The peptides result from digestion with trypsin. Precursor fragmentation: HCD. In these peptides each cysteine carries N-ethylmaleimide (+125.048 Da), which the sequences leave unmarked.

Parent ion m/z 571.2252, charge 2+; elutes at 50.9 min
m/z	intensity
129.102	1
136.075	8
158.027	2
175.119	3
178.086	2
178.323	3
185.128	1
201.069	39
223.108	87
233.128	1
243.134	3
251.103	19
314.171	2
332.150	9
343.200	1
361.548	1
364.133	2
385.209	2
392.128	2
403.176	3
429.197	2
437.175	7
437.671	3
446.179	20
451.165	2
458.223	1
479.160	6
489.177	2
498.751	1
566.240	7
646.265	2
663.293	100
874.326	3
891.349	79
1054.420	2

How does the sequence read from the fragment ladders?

With a charge of 2+, the precursor at m/z 571.2252 amounts to 1140.436 Da as a neutral molecule.

With water plus a proton (19.018) as the starting point, the y ladder from the C-terminus reads:
y1 175.119: +156.101 = R
y2 403.176: +228.057 = C(+125.05)
y3 566.240: +163.064 = Y
y4 663.293: +97.053 = P
y5 891.349: +228.056 = C(+125.05)
y6 1054.420: +163.071 = Y
Between the last y ion and the whole peptide (MH+): 87.02 = S

b series read N-terminus first; origin at a proton (1.007):
b2 251.103: +250.096 = a gap that may be S + Y (this step gives no order)
b3 479.160: +228.057 = C(+125.05)

Sequence matched: SYCPYCR (theoretical mass 1140.437 Da).

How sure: 99%
Assigned peaks:
136.075,imm Y
175.119,y1
223.108,a2
251.103,b2
332.150,y4²⁺
364.133,int YC-CO
392.128,int YC
403.176,y2
446.179,y5²⁺
451.165,a3
479.160,b3
566.240,y3
646.265,y4-NH3
663.293,y4
874.326,y5-NH3
891.349,y5
1054.420,y6